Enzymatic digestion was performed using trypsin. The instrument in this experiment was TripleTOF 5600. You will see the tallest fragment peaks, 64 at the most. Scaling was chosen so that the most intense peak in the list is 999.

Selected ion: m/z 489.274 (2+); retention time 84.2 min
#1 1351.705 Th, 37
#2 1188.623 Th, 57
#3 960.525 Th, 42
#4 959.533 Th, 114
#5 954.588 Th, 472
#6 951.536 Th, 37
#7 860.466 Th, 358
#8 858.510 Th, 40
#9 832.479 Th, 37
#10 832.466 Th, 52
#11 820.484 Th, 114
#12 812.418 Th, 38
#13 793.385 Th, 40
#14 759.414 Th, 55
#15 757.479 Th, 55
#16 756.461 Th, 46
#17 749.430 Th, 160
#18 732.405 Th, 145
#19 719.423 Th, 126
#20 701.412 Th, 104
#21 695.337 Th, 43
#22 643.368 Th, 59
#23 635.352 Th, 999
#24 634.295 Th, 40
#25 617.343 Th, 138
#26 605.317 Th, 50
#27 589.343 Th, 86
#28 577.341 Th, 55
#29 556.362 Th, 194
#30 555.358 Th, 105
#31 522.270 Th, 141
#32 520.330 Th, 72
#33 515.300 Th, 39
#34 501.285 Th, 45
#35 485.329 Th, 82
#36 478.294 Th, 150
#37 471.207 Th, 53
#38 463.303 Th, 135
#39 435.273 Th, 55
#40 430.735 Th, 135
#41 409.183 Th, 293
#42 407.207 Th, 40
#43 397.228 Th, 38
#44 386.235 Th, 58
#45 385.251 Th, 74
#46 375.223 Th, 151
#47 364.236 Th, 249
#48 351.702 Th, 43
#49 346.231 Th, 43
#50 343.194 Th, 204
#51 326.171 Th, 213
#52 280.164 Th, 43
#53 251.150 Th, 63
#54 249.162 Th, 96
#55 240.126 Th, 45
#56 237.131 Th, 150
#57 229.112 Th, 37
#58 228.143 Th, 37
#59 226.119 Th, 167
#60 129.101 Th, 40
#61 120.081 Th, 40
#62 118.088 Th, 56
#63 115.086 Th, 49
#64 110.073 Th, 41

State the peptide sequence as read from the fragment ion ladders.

Since the precursor at m/z 489.274 has charge 2+, its neutral mass is 976.533 Da.

b series, read from the N-terminus, starting from a proton (1.007):
b(n) 364.236: +363.229 = a gap that this step does not resolve
b(n) 463.303: +99.067 = V
b(n) 520.330: +57.027 = G
b(n) 635.352: +115.022 = D
b(n) 732.405: +97.053 = P
b(n) 860.466: +128.061 = Q
From the last b ion to the whole peptide (MH+ - H2O): 99.06 = V

The steps fix (363.229 Da)VGDPQV, where a mass stands for residues that they leave open.

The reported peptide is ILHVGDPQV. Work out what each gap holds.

ILH accounts for the 363.229 gap (calc. 363.227).
Peptide mass: 976.534 Da (calculated).

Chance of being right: 0.98
Annotated peaks: 110.073 -> immonium H, 118.088 -> y1+, 326.171 -> y3-NH3+, 343.194 -> y3+, 364.236 -> b3+, 409.183 -> HVGD internal, 430.735 -> b8++, 463.303 -> b4+, 520.330 -> b5+, 617.343 -> b6-H2O+, 635.352 -> b6+, 732.405 -> b7+, 832.466 -> a8+, 860.466 -> b8+